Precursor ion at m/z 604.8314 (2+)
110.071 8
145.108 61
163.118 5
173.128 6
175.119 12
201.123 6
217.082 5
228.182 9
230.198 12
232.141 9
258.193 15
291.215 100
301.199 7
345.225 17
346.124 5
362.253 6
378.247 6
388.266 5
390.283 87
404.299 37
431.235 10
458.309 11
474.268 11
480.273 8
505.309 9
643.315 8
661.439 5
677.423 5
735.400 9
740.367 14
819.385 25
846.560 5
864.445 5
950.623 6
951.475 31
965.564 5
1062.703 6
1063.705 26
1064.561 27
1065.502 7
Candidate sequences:
1) (itraq4)-ISEETDVK(itraq4) (99%)
Formula: C46[13C]6H89N11[15N]2O19
Backbone bonds with an ion: 6 of 7
Observed mass: 1207.648 Da
Ion assignments: 291.215 y1 | 390.283 y2 | 505.309 y3 | 735.400 y5 | 864.445 y6 | 951.475 y7 | 258.193 b1 | 345.225 b2 | 474.268 b3 | 819.385 b6 | 230.198 a1 | 217.082 int. SE | 346.124 int. SEE | 145.108 cleaved tag

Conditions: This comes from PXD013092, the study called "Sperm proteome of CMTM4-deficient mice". Biological source: Mus musculus. The sample: material: sperm; itraq mix: Cmtm4 knockout and wild type. The proteins had been digested by trypsin. Acquisition was done on Q Exactive.